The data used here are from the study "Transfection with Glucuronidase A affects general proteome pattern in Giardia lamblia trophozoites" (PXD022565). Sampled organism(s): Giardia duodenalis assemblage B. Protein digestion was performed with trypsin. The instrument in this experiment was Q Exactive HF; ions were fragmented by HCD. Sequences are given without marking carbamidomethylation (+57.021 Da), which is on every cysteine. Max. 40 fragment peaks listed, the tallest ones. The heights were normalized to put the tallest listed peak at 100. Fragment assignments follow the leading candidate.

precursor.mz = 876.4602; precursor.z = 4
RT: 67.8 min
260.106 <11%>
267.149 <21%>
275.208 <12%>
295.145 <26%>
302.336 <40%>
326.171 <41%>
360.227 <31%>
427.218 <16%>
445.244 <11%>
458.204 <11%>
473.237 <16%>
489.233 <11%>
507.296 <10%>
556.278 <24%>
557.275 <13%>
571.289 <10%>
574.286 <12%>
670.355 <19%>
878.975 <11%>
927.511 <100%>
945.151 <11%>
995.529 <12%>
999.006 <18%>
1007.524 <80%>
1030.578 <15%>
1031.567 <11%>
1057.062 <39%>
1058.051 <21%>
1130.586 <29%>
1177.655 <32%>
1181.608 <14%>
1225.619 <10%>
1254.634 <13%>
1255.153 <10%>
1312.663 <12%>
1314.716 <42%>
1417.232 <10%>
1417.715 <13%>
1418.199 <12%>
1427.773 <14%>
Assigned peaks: y2 (275.208); y9 (1030.578); y10 (1177.655); y11 (1314.716); y12 (1427.773); y15^2 (878.975); y16^2 (927.511); y17^2 (1007.524); y18^2 (1057.062); y19^2 (1130.586); y21^2 (1254.634); y24^2 (1417.232); y24^3 (945.151); b3 (360.227); b4 (507.296); b5 (670.355); b8 (995.529); y17-NH3^2 (999.006); b10-H2O (1225.619); internal VC (260.106); internal FF-CO (267.149); internal FF (295.145); internal PLD (326.171); internal PSEI (427.218); internal FFY (458.204); internal PLDF (473.237); internal YPLD (489.233); internal VFFY (557.275); internal PLDFT (574.286)
Candidates:
- IVFFYPLDFTFVCPSEIIHFSNLAEQLKK, 99%
Calculated monoisotopic mass: 3501.8047 Da | Mass error: +2.0 ppm | Intensity explained: 79% | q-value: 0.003 | Cleavage: one end was not made by the enzyme | Order not shown by the fragments: I1-F3, P6-D8, F9-T10, S15-I17, S21-L27